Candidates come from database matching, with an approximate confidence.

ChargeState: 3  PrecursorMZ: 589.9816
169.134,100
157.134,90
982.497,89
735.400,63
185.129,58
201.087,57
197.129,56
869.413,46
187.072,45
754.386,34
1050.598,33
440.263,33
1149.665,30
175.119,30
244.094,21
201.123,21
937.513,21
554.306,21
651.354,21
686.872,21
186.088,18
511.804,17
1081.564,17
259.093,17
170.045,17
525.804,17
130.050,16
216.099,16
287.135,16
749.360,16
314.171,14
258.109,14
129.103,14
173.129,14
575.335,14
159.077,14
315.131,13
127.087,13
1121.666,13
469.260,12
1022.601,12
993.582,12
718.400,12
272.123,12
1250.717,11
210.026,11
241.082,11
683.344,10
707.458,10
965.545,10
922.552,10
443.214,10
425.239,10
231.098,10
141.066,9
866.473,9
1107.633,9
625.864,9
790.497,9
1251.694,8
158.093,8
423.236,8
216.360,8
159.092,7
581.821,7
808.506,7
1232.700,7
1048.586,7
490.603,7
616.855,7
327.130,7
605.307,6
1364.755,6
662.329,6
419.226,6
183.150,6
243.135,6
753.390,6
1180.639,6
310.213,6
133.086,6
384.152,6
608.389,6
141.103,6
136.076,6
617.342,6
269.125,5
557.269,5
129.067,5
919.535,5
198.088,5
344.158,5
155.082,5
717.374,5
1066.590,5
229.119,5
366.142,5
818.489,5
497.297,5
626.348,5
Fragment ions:
- 185.13: b2 +AL
- 314.17: b3 +E
- 443.21: b4 +E
- 937.51: b8
- 469.26: b8++
- 1050.60: b9 +I
- 525.80: b9++
- 1149.67: b10 +V
- 575.34: b10++
- 1250.72: b11 +T
- 625.86: b11++
- 1364.76: b12 +N
- 718.40: b13++ +A
- 201.09: y2-H2O
- 258.11: y3-H2O
- 315.13: y4-H2O
- 1232.70: b11-H2O
- 616.86: b11-H2O++
- 617.34: b11-NH3++
- 157.13: a2
- 1022.60: a9
- 1121.67: a10
- 186.09: int. AGG
- 244.09: int. GGE
- 269.13: int. TNA-H2O
- 287.14: int. TNA
- 344.16: int. TNAG
- 608.39: int. PIRQI
- 707.46: int. PIRQIV
Match: ALEEPIRQIVTNAGGEA
Conf.: 0.99
Competing matches: n/a
Modifications: none
Formula: C75H126N22O27
Calculated monoisotopic mass: 1766.9163 Da
Share of listed intensity explained: 33%
Taxon: Candidatus Nitrospira
Precursor neutral mass: 1766.923 Da
Order taken from the database: A1-L2, P5-Q8, G14-A17

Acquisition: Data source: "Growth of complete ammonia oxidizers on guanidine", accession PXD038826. Organism of origin: Candidatus Nitrospira inopinata. Proteins were cut into peptides with trypsin. The fragmentation method was HCD, and the measurements were made on Q Exactive HF.